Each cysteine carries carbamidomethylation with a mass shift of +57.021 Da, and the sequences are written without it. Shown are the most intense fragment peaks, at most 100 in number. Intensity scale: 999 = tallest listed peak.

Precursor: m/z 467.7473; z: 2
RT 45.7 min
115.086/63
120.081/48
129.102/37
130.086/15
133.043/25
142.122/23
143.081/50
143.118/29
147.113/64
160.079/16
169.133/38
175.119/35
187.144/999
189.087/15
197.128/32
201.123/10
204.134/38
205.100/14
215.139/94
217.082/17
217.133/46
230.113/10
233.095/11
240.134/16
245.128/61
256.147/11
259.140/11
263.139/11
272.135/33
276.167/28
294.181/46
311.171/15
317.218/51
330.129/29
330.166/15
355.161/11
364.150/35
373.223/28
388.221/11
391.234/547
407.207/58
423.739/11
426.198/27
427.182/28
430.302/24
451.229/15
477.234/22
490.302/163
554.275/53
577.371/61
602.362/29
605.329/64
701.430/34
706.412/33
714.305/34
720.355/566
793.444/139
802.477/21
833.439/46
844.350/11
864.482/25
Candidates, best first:
1) TIDDVPFK, probability 99%
Modifications: none
Calculated mass: 933.4807 Da
Share of listed intensity explained: 71%
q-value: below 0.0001
Protein match: Folliculin-interacting protein 1 (FNIP1, Q8TF40)
Taxon: Homo sapiens
Residues whose order the peaks leave open: none
Annotated peaks:
y1 147.113
y2 294.181
y3 391.234
y4 490.302
y5 605.329
y6 720.355
y7 833.439
b2 215.139
b3 330.166
y1-H2O 129.102
y1-NH3 130.086
y3-H2O 373.223
b2-H2O 197.128
b4-H2O 427.182
a2 187.144
PF-CO internal 217.133
PF internal 245.128
DDV internal 330.129
imm F 120.081

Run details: The sample material stems from Homo sapiens. The sample: strain: U2OS; material: cells; genotype: overexpression of TMEM55B-GFP; extract: GFP immunoprecipitation, gel bands. The protease used was trypsin. MS2 spectra: HCD, acquired on Orbitrap Fusion Lumos.